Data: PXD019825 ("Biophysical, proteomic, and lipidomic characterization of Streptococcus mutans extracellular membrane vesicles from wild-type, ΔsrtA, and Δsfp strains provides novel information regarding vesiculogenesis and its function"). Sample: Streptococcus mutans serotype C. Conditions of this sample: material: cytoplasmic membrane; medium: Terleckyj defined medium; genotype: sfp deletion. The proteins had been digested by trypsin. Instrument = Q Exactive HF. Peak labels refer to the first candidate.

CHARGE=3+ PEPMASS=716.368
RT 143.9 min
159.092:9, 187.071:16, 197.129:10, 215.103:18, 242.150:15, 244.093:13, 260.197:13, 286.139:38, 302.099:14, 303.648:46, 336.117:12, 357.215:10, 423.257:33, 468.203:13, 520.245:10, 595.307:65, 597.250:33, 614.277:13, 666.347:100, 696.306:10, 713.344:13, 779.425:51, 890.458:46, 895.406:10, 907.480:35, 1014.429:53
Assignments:
internal-DA 187.071
b2 215.103
internal-LQ 242.150
internal-AGD 244.093
y2 260.197
b3 286.139
internal-DAD 302.099
internal-GDY 336.117
y3 423.257
y5 595.307
b6-NH3 597.250
b6 614.277
y6 666.347
b7 713.344
y7 779.425
y8-NH3 890.458
y8 907.480
b10 1014.429
Candidates, best first:
1. VDAVDNVDADLLQIAGDYLK: 0.99
PTMs: none | Formula: C94H151N23O34 | Calculated mass: 2146.0794 Da | Intensity explained: 83% | Bond coverage: 11 of 19 | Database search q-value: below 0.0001 | Measured neutral mass: 2146.082 Da | Order not fixed by the main ion series: V1-D2, V4-N6, D8-D10, G16-D17, L19-K20